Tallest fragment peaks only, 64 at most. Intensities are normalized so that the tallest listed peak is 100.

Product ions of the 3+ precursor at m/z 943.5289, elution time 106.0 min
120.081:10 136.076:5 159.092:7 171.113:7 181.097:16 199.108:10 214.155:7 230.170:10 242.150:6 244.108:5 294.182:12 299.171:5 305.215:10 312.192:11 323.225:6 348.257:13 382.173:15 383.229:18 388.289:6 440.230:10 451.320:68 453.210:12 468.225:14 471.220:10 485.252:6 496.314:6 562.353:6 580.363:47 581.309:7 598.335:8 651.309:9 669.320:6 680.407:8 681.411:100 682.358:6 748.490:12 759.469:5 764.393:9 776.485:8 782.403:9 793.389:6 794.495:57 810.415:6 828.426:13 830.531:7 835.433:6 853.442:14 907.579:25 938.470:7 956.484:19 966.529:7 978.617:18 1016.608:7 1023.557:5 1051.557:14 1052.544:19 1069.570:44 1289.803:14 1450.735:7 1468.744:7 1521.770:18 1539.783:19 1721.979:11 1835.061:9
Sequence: QIGWLTEQLPSGGTAPTLALLTEK(tmtpro)
Chance of being right: 0.99
Molecular formula: C122[13C]7H211N29[15N]2O39; Theoretical neutral mass: 2827.5656 Da; Share of listed intensity explained: 76%; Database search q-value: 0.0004; Protein: Alpha-1-syntrophin (Snta1, A0A8J8Y1B9); Location: 290-313; Protein's organism: Rattus norvegicus
Assigned peaks:
120.081 10 ?
136.076 5 ?
159.092 7 imm W
171.113 7 int. IG
181.097 16 int. PT-H2O
199.108 10 int. PT
214.155 7 a2
230.170 10 ?
242.150 6 b2
244.108 5 int. GW
294.182 12 int. PTL-H2O
299.171 5 b3
305.215 10 whole tag
312.192 11 int. PTL
323.225 6 ?
348.257 13 ?
382.173 15 ?
383.229 18 int. APTL
388.289 6 ?
440.230 10 ?
451.320 68 y1
453.210 12 ?
468.225 14 b4-NH3
471.220 10 int. PSGGTA
485.252 6 b4
496.314 6 int. PTLAL
562.353 6 y2-H2O
580.363 47 y2
581.309 7 b5-NH3
598.335 8 b5
651.309 9 ?
669.320 6 ?
680.407 8 ?
681.411 100 y3
682.358 6 b6-NH3
748.490 12 ?
759.469 5 ?
764.393 9 ?
776.485 8 y4-H2O
782.403 9 ?
793.389 6 ?
794.495 57 y4
810.415 6 b7-H2O
828.426 13 b7
830.531 7 ?
835.433 6 ?
853.442 14 ?
907.579 25 y5
938.470 7 b8-H2O
956.484 19 b8
966.529 7 ?
978.617 18 y6
1016.608 7 ?
1023.557 5 ?
1051.557 14 b9-H2O
1052.544 19 b9-NH3
1069.570 44 b9
1289.803 14 y9
1450.735 7 b14-H2O
1468.744 7 b14
1521.770 18 b15-H2O
1539.783 19 b15
1721.979 11 ?
1835.061 9 ?

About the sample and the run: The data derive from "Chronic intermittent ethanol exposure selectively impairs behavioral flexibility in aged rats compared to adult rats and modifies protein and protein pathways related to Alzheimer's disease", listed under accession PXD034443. Species of origin: Rattus norvegicus. Sample conditions: material: hippocampus; time: young adult (8 weeks old at start); tmt mix: ethanol gavage and water gavage rats; fraction: 6. Proteins were digested with trypsin. The instrument was Q Exactive HF.